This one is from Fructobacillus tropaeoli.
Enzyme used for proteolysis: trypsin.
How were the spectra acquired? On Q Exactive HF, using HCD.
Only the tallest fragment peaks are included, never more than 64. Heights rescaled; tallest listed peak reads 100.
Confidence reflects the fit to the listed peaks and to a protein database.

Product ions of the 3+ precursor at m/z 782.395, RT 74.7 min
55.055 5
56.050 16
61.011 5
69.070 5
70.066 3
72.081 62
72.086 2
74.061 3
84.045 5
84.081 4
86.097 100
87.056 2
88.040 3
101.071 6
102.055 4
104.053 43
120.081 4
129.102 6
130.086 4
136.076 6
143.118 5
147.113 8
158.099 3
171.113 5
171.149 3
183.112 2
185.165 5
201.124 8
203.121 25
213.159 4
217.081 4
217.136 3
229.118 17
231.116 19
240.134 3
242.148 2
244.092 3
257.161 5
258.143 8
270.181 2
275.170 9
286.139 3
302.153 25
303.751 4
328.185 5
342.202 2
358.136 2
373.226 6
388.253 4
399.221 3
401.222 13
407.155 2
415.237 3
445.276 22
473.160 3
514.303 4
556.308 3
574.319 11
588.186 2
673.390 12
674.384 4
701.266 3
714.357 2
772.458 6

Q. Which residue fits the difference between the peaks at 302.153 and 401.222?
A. It works out to 99.069, which fits valine (V) (residue mass 99.068).

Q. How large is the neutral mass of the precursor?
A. 2344.163 Da. Working: subtract the proton mass 1.00728 from the m/z, then multiply by 3.

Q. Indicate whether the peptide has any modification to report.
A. No modification to report.

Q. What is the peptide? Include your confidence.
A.
1) MVAVLDDNQDMIVEVVEGLQK, near certain, 99%

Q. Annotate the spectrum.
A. 147.11 is y1, 74.06 is y1(2+), 275.17 is y2, 388.25 is y3, 445.28 is y4, 574.32 is y5, 673.39 is y6, 772.46 is y7, 231.12 is b2, 302.15 is b3, 401.22 is b4, 514.30 is b5, 129.10 is y1-H2O, 130.09 is y1-NH3, 257.16 is y2-H2O, 258.14 is y2-NH3, 556.31 is y5-H2O, 203.12 is a2, 373.23 is a4, 143.12 is VA-CO internal, 171.11 is VA internal, 185.17 is VL-CO internal, 201.12 is LD-CO internal, 213.16 is VL internal, 229.12 is LD internal, 242.15 is LQ internal, 244.09 is QD internal, 270.18 is VAV internal, 286.14 is VEG internal, 328.19 is VLD internal, 342.20 is IVE internal, 358.14 is DNQ internal, 399.22 is AVLD internal, 473.16 is DDNQ internal, 72.08 is V immonium, 84.05 is E-H2O immonium, 84.08 is K-NH3 immonium, 86.10 is L/I immonium, 87.06 is N immonium, 88.04 is D immonium, 101.07 is Q immonium, 102.06 is E immonium, 104.05 is M immonium